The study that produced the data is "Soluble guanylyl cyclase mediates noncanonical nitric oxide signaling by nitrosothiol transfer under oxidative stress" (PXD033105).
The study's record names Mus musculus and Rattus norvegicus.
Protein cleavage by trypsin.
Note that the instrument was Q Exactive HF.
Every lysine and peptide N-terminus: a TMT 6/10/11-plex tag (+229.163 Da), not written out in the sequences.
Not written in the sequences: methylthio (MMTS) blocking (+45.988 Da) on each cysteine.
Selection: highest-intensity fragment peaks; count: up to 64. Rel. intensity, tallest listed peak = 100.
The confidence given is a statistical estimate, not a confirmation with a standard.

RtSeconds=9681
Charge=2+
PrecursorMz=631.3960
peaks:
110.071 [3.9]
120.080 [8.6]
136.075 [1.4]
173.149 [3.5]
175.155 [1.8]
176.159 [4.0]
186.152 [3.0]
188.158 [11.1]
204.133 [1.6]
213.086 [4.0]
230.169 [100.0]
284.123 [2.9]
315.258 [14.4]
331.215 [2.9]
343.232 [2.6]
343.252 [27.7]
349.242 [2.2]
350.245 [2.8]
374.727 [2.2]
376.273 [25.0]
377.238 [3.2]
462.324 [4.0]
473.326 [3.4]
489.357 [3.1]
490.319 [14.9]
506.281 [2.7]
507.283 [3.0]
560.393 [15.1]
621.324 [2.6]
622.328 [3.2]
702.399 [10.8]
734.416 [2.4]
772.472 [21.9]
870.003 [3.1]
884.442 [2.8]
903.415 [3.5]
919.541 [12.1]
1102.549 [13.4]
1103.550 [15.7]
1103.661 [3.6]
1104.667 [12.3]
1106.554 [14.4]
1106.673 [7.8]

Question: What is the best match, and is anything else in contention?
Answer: LFPDAIK - 0.98

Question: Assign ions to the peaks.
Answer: 120.080 (immonium F); 230.169 (tag ion); 284.123 (PDA internal); 315.258 (a1); 343.252 (b1); 376.273 (y1); 462.324 (a2); 489.357 (y2); 490.319 (b2); 560.393 (y3); 702.399 (b4); 772.472 (y5); 919.541 (y6)